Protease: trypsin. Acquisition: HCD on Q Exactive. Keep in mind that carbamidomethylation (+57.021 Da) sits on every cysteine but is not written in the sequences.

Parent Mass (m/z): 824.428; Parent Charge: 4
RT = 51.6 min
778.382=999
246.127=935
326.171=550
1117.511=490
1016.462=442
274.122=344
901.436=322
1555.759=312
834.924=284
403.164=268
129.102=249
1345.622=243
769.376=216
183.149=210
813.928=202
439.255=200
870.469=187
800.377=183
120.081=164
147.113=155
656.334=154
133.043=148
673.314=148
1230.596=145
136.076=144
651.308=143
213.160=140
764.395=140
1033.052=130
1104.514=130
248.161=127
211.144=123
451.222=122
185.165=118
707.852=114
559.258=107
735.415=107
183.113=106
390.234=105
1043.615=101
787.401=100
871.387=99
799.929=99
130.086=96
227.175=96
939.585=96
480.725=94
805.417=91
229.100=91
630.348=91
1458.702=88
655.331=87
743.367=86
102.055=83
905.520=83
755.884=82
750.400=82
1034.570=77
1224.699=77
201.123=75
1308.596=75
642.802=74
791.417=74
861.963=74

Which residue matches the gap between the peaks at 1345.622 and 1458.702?
That is a gap of 113.080, so it matches leucine or isoleucine (L/I) (residue mass 113.084).

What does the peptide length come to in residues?
The peptide is 30 residues long.

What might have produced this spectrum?
1. CLENGNLKEKDILVLPLDLTDTGSHEAATK, 99%

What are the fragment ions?
147.113 -> y1, 248.161 -> y2, 390.234 -> y4, 656.334 -> y6, 743.367 -> y7, 901.436 -> y9, 451.222 -> y9 2+, 1016.462 -> y10, 1117.511 -> y11, 559.258 -> y11 2+, 1230.596 -> y12, 1345.622 -> y13, 673.314 -> y13 2+, 1458.702 -> y14, 1555.759 -> y15, 778.382 -> y15 2+, 834.924 -> y16 2+, 274.122 -> b2, 403.164 -> b3, 651.308 -> b11 2+, 707.852 -> b12 2+, 764.395 -> b13 2+, 813.928 -> b14 2+, 870.469 -> b15 2+, 1033.052 -> b18 2+, 129.102 -> y1-H2O, 130.086 -> y1-NH3, 769.376 -> y15-H2O 2+, 642.802 -> b11-NH3 2+, 755.884 -> b13-NH3 2+, 805.417 -> b14-NH3 2+, 861.963 -> b15-NH3 2+, 133.043 -> a1, 246.127 -> a2, 183.149 -> LP-CO internal, 185.165 -> LV-CO internal, 211.144 -> LP internal, 213.160 -> LV internal, 227.175 -> IL internal, 326.171 -> PLD internal, 439.255 -> LPLD internal, 655.331 -> PLDLTD internal, 102.055 -> imm(E)